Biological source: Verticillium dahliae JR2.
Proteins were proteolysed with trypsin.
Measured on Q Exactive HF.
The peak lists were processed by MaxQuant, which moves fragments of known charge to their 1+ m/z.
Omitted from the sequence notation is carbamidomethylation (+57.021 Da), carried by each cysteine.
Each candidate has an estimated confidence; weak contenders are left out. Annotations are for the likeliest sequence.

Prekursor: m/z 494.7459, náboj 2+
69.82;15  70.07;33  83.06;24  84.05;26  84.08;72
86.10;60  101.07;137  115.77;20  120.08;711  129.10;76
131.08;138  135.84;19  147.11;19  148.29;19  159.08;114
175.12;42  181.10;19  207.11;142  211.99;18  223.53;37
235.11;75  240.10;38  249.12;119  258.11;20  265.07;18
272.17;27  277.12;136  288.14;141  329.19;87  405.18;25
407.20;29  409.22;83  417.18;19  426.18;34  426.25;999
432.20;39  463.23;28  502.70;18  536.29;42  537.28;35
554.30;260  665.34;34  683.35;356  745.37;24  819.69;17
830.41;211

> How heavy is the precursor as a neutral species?
The expression (m/z − 1.00728) × 2 evaluates to 987.477 Da.

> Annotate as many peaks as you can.
y1 175.12
y2 272.17
y3 329.19
y4 426.25
y5 554.30
y6 683.35
y7 830.41
b2 159.08
y4-17 409.22
y5-17 537.28
y6-18 665.34
y7-17^2+ 407.20
b3-18 288.14
b4-18 417.18
a2 131.08
SF-28 internal 207.11
SF internal 235.11
FE-28 internal 249.12
FE internal 277.12
immonium P 70.07
immonium E-18 84.05
immonium Q 101.07
immonium F 120.08

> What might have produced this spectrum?
ASFEQPGPR (99%)

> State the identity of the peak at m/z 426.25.
m/z: 426.25 | Ion: y4 | Description: the last 4 residues (PGPR), charge 1+

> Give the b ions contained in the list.
b2.

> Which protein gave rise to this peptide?
Single-stranded DNA-binding protein (BJF96_g4589, A0A2J8DKV1), residues 74 to 82.